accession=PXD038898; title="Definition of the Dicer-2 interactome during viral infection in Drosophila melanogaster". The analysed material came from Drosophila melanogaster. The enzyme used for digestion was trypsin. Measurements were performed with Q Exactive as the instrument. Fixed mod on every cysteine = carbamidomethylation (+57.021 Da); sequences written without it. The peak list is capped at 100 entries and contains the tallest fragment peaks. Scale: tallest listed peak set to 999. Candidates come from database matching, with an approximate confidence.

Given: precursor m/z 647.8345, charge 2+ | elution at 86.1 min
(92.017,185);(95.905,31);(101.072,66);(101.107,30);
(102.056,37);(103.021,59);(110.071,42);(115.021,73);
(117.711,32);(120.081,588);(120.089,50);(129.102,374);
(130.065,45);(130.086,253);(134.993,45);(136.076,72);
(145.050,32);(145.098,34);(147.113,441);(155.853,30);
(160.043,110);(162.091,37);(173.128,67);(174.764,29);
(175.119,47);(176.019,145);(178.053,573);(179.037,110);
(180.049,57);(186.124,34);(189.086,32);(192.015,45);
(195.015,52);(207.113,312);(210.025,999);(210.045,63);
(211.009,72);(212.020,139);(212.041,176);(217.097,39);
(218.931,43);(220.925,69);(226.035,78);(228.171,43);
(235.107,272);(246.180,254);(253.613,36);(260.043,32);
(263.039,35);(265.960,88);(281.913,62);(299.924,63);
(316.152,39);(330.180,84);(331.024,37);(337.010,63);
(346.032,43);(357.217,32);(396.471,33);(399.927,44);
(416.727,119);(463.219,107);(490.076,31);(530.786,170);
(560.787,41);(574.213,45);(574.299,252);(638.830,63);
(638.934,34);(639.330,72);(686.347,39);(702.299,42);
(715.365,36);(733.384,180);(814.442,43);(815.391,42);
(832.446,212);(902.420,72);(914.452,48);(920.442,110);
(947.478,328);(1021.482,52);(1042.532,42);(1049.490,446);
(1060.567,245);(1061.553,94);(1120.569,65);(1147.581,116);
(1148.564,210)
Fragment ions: 147.113 (y1+ +K), 246.180 (y2+ +V), 733.384 (y6+), 832.446 (y7+ +V), 416.727 (y7++), 947.478 (y8+ +D), 1060.567 (y9+ +L), 530.786 (y9++), 1147.581 (y10+ +S), 574.299 (y10++), 235.107 (b2+ +FS), 463.219 (b4+ +LD), 920.442 (b8+), 1049.490 (b9+ +E), 1148.564 (b10+ +V), 129.102 (y1-H2O+), 130.086 (y1-NH3+), 228.171 (y2-H2O+), 357.217 (y3-H2O+), 715.365 (y6-H2O+), 814.442 (y7-H2O+), 217.097 (b2-H2O+), 330.180 (b3-H2O+), 902.420 (b8-H2O+), 207.113 (a2+), 1120.569 (a10+), 638.830 (p-H2O++), 639.330 (p-NH3++), 316.152 (internal SLD), 101.107 (imm. K), 102.056 (imm. E), 120.081 (imm. F)
Proposed peptide: FSLDVSRDEVK [secure, 99%]
Formula: C56H91N15O20; Monoisotopic mass: 1293.6565 Da; Error: -1.6 ppm; Share of listed intensity explained: 54%; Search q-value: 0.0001; Protein match: Glutamate dehydrogenase, mitochondrial (Gdh, P54385); Protein's organism: Drosophila melanogaster